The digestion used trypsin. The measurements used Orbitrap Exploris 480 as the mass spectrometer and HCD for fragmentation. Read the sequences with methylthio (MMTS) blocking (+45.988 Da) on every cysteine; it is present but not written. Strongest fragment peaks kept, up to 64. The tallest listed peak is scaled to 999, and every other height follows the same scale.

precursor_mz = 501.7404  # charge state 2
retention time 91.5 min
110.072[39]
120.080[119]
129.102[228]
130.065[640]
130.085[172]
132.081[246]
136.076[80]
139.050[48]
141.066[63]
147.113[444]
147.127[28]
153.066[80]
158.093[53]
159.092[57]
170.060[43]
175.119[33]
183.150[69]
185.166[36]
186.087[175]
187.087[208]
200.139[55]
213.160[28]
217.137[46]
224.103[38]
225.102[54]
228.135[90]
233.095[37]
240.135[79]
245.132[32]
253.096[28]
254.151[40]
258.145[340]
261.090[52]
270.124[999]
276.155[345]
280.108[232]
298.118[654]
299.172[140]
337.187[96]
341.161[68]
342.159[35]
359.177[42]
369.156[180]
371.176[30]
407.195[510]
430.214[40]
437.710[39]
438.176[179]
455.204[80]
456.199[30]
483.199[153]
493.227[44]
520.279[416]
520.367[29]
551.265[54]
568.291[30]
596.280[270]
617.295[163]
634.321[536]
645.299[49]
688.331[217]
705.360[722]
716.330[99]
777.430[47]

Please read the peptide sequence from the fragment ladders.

Precursor m/z 501.7404 at 2+ works out to 1001.466 Da neutral mass.

Reading the y ions from the C-terminus, with water plus a proton (19.018) as the start:
y1 147.113: +128.095 = K
y2 276.155: +129.042 = E
y3 407.195: +131.040 = M
y4 520.279: +113.084 = L/I
y5 634.321: +114.042 = N
y6 705.360: +71.039 = A
From the last y ion to the whole peptide (MH+): 297.11 = unidentified residues

b ions: N-terminus first, starting mass one proton (1.007):
b? 298.118: +297.111 = unidentified residues
b? 369.156: +71.038 = A
b? 483.199: +114.043 = N
b? 596.280: +113.081 = L/I
From: last b ion; to: whole peptide (MH+ - H2O); difference: 388.18 = unidentified residues

Reading, N- to C-terminus: [gap 297.111]ANLMEK (unresolved stretches are given as masses). L is written for L/I.

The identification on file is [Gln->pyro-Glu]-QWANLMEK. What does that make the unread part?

[Gln->pyro-Glu]-QW accounts for the 297.111 gap (calc. 297.111).
Peptide mass: 1001.464 Da (calculated).

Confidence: 99%
Fragment matches: 270.124 is a2, 705.360 is y6, 298.118 is b2, 634.321 is y5, 407.195 is y3, 147.113 is y1, 520.279 is y4, 276.155 is y2, 258.145 is y2-H2O, 596.280 is b5, 280.108 is b2-H2O, 129.102 is y1-H2O, 688.331 is y6-NH3, 369.156 is b3, 186.087 is internal AN, 130.085 is y1-NH3, 617.295 is y5-NH3, 483.199 is b4, 299.172 is internal ANL, 228.135 is internal NL, 455.204 is a4, 341.161 is a3, 159.092 is imm. W, 200.139 is internal NL-CO, 158.093 is internal AN-CO, 261.090 is internal ME, 217.137 is internal LM-CO, 493.227 is parent-NH3^2, 359.177 is internal NLM, 430.214 is internal ANLM, 437.710 is y7-NH3^2, 233.095 is internal ME-CO, 245.132 is internal LM, 568.291 is a5